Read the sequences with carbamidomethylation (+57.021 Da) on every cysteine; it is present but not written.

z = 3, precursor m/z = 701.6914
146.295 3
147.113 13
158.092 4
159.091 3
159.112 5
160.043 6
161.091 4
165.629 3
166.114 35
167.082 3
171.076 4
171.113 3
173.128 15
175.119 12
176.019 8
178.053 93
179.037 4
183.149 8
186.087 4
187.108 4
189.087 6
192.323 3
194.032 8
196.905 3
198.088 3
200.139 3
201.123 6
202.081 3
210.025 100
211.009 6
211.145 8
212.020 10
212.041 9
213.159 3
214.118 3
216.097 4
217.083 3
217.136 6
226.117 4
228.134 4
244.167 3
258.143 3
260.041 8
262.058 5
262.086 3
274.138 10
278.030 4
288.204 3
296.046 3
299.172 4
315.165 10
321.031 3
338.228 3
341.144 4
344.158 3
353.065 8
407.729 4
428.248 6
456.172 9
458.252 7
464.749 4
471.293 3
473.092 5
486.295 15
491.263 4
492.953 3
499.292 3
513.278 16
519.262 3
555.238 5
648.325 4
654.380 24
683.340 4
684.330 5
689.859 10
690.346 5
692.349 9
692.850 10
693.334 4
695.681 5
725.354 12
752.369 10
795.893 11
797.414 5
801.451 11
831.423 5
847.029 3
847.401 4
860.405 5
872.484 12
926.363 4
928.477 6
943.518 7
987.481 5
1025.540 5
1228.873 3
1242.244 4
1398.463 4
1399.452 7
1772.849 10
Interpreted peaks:
m/z 166.114: y2(2+)
m/z 513.278: b4
m/z 725.354: b6
m/z 175.119: y1
m/z 795.893: y14(2+)
m/z 689.859: y12(2+)
m/z 1772.849: b16
m/z 458.252: y8(2+)
m/z 797.414: y7-NH3
m/z 860.405: y15(2+)
m/z 987.481: b8
m/z 695.681: p-H2O(3+)
m/z 158.092: y1-NH3
m/z 228.134: b2
m/z 407.729: y7(2+)
m/z 200.139: a2
Candidate sequences:
- LNREPDVYSNTGPITDRR, 99%
Error: +0.9 ppm | Share of listed intensity explained: 18% | Bonds covered: 9 of 17 | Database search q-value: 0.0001 | Measured neutral mass: 2102.052 Da

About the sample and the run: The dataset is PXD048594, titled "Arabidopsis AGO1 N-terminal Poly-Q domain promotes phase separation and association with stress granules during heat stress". In terms of species, the sample is from Arabidopsis thaliana. The sample: material: seedlings, GFP immunoprecipitate. Proteins were cut into peptides with trypsin. Acquisition instrument: Q Exactive Plus.